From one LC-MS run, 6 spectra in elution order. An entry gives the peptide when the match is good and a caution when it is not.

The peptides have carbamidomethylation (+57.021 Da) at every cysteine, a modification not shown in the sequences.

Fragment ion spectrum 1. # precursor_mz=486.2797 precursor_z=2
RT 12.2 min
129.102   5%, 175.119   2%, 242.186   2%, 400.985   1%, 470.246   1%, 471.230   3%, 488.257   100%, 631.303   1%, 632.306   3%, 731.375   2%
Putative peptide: KLELNAQR
Confidence in the match: weak
Fragment assignments:
* 175.119 = y1
* 242.186 = b2
* 470.246 = y4-H2O
* 471.230 = y4-NH3
* 488.257 = y4

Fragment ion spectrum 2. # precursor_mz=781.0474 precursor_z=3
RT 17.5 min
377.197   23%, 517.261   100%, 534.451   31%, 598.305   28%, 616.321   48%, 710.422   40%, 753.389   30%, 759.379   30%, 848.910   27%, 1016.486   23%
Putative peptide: IRNEM(ox)LGGEEGGNTLHVPSGEK with an M+1 precursor
Confidence in the match: weak
Fragment assignments:
* 377.197 = y7^2
* 517.261 = y5
* 598.305 = y12^2
* 616.321 = y6
* 753.389 = y7
* 759.379 = prec-CH4SO^3
* 1016.486 = b9

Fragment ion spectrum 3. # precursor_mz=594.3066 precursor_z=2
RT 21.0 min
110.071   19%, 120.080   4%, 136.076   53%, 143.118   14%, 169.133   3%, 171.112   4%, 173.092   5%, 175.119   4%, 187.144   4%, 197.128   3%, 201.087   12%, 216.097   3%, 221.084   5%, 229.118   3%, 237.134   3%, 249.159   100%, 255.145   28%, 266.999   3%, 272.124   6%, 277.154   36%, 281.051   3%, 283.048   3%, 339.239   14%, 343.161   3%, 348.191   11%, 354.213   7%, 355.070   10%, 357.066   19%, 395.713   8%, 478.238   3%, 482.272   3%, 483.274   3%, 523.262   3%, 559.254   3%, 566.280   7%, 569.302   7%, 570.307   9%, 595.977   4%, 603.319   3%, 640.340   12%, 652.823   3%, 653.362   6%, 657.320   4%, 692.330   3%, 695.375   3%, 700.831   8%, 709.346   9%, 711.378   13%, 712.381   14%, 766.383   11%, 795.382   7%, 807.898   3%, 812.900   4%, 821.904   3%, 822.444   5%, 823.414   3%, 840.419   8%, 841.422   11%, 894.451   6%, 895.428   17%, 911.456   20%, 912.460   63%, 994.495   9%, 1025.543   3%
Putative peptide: YIAQ(deam)AASQVHV
Confidence in the match: very strong
Modifications: deamidation on Q4; Calculated monoisotopic mass: 1186.5982 Da; Precursor error: +0.3 ppm; Bond coverage: 8 of 10
Fragment assignments:
* 110.071 = imm(H)
* 136.076 = imm(Y)
* 173.092 = internal AQ(deam)-CO
* 201.087 = internal AQ(deam)
* 216.097 = internal SQ
* 237.134 = y2-H2O
* 249.159 = a2
* 255.145 = y2
* 272.124 = internal AQ(deam)A
* 277.154 = b2
* 343.161 = internal AQ(deam)AA
* 348.191 = b3
* 354.213 = y3
* 482.272 = y4
* 569.302 = y5
* 640.340 = y6
* 711.378 = y7
* 840.419 = y8
* 911.456 = y9

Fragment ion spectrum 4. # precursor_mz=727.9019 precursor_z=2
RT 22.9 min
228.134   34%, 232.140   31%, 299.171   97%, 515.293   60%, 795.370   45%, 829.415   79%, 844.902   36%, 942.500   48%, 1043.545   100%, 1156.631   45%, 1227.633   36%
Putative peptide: INALTLDQAPAASR(me)
Confidence in the match: very weak
Fragment assignments:
* 228.134 = b2
* 299.171 = b3
* 515.293 = y5
* 829.415 = y8
* 942.500 = y9
* 1043.545 = y10
* 1156.631 = y11

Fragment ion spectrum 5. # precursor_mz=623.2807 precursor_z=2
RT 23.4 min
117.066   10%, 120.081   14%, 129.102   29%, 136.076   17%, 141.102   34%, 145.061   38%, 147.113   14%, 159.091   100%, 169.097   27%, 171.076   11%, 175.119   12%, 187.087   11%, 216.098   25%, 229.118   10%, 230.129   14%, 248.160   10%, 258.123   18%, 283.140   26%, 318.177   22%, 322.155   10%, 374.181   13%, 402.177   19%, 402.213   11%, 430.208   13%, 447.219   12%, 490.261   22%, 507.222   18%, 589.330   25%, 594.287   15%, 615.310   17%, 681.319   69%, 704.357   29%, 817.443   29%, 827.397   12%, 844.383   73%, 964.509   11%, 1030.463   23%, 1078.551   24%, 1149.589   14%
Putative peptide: SGAWYAYQ(deam)GNK
Confidence in the match: strong
Modifications: deamidation on Q8; Calculated monoisotopic mass: 1244.5462 Da; Precursor error: +0.5 ppm; Bond coverage: 7 of 10
Fragment assignments:
* 117.066 = a2
* 129.102 = y1-H2O
* 136.076 = imm(Y)
* 145.061 = b2
* 147.113 = y1
* 159.091 = imm(W)
* 216.098 = b3
* 230.129 = internal AW-CO
* 258.123 = internal AW
* 318.177 = y3
* 374.181 = a4
* 402.177 = b4
* 447.219 = y4
* 507.222 = y8-NH3^2
* 681.319 = y6
* 844.383 = y7
* 1030.463 = y8

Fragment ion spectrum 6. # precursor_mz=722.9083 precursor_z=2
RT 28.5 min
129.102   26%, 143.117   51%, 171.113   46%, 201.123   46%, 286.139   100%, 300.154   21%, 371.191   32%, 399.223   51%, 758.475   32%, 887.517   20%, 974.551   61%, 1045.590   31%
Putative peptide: AVDLASEGAISAVLK with an M+1 precursor
Confidence in the match: strong
Modifications: none; Calculated monoisotopic mass: 1442.7981 Da; Bond coverage: 6 of 14
Fragment assignments:
* 129.102 = y1-H2O
* 143.117 = a2
* 171.113 = b2
* 201.123 = internal IS
* 286.139 = b3
* 300.154 = internal DLA
* 371.191 = internal EGAI
* 399.223 = b4
* 758.475 = y8
* 887.517 = y9
* 974.551 = y10
* 1045.590 = y11

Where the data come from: Conditions of this sample: material: biological traces on historical clothing; extract: SDS-PAGE single band, trypsin digest. Proteins were proteolysed with trypsin. The mass spectrometer was Orbitrap Astral.